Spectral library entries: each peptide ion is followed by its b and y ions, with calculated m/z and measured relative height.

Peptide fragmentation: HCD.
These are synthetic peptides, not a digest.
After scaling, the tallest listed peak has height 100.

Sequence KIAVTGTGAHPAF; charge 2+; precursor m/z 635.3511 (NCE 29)
166.0863[2] (y1)
237.1234[6] (y2)
242.1863[22] (b2)
313.2234[13] (b3)
334.1761[100] (y3)
412.2918[20] (b4)
468.7667[28] (b10^2)
471.2350[11] (y4)
513.3395[8] (b5)
517.2931[10] (b11^2)
542.2722[1] (y5)
552.8116[50] (b12^2)
570.3610[2] (b6)
571.3036[2] (y12^2)
599.2936[8] (y6)
671.4086[4] (b7)
700.3413[6] (y7)
728.4301[1] (b8)
757.3628[26] (y8)
799.4672[14] (b9)
858.4105[63] (y9)
936.5261[76] (b10)
957.4789[24] (y10)
1028.5160[86] (y11)
1141.6000[22] (y12)

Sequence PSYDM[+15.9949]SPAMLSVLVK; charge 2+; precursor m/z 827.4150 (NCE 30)
147.1128[54] (y1)
185.0921[40] (b2)
246.1812[26] (y2)
348.1554[12] (b3)
359.2653[27] (y3)
458.3337[9] (y4)
463.1823[43] (b4)
545.3657[20] (y5)
610.2177[17] (b5)
697.2498[13] (b6)
735.3726[12] (y13^2)
865.3397[13] (b8)
957.5801[100] (y9)
996.3801[19] (b9)
1044.6122[38] (y10)
1191.6476[16] (y11)
1306.6746[20] (y12)

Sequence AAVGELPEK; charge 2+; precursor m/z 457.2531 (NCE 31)
143.0815[36] (b2)
147.1128[8] (y1)
242.1499[4] (b3)
276.1554[4] (y2)
299.1714[1] (b4)
373.2082[100] (y3)
386.2160[5] (y7^2)
428.2140[1] (b5)
486.2922[25] (y4)
615.3348[10] (y5)
672.3563[100] (y6)
771.4247[42] (y7)
842.4618[6] (y8)

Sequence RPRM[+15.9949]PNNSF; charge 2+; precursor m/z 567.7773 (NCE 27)
253.1183[31] (y2)
254.1611[100] (b2)
410.2623[28] (b3)
441.7218[36] (b7^2)
485.2378[65] (b8^2)
557.2977[53] (b4)
578.2569[96] (y5)
725.2923[27] (y6)
881.3934[34] (y7)
978.4462[62] (y8)

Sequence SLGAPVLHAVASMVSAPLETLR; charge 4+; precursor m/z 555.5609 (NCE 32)
175.1190[13] (y1)
201.1234[33] (b2)
258.1448[28] (b3)
288.2030[3] (y2)
329.1819[17] (b4)
364.7187[80] (y6^2)
388.2267[6] (b8^2)
389.2507[4] (y3)
400.2372[7] (y7^2)
443.7533[2] (y8^2)
493.2875[2] (y9^2)
508.7980[7] (b11^2)
518.2933[28] (y4)
552.3140[10] (b12^2)
602.3237[4] (y11^2)
631.3774[20] (y5)
667.3685[14] (b14^2)
728.4301[100] (y6)
775.4461[10] (b8)
799.4672[9] (y7)
846.4832[2] (b9)
886.4993[31] (y8)
945.5516[7] (b10)
985.5677[2] (y9)
1103.6207[10] (b12)
1203.6401[3] (y11)

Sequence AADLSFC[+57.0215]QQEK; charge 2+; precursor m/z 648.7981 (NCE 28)
143.0815[25] (b2)
147.1128[7] (y1)
258.1085[100] (b3)
276.1554[6] (y2)
346.6552[1] (y5^2)
371.1925[11] (b4)
404.2140[7] (y3)
420.1895[3] (y6^2)
458.2245[10] (b5)
463.7055[5] (y7^2)
520.2475[6] (y8^2)
532.2725[9] (y4)
577.7610[3] (y9^2)
605.2930[2] (b6)
613.2795[1] (y10^2)
692.3032[31] (y5)
765.3236[1] (b7)
839.3716[43] (y6)
893.3822[1] (b8)
926.4036[87] (y7)
1021.4407[1] (b9)
1039.4877[13] (y8)
1150.4834[1] (b10)
1154.5146[17] (y9)
1225.5518[1] (y10)